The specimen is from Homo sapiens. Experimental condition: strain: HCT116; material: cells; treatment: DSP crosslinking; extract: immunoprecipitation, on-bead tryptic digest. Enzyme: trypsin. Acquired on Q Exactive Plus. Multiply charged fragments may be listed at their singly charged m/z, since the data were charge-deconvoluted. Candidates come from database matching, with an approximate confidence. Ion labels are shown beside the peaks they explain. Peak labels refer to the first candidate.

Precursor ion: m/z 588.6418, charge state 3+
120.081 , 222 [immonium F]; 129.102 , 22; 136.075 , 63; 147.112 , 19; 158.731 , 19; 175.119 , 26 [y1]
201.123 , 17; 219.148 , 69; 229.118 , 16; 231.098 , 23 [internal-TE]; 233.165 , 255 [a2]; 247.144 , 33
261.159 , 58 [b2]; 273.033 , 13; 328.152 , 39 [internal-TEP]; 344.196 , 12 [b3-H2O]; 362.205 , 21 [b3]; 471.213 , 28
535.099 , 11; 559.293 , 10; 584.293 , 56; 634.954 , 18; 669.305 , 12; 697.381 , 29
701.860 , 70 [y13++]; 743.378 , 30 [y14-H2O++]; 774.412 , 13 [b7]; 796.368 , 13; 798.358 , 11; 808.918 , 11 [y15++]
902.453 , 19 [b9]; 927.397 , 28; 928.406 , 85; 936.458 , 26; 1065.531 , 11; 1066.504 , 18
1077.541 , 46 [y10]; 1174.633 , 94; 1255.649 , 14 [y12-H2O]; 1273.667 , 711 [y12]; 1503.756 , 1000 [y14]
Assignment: FITEPVSGAEMGTLRR [confident]
Calculated mass: 1762.9036 Da; Precursor error: -0.0 ppm; Matched intensity: 78%; Bond coverage: 8 of 15; Protein: Cingulin (CGN, Q9P2M7); Residues: 22-37; Organism: Homo sapiens; Measured neutral mass: 1762.904 Da; Order taken from the database: P5-V6, G8-A9, E10-R15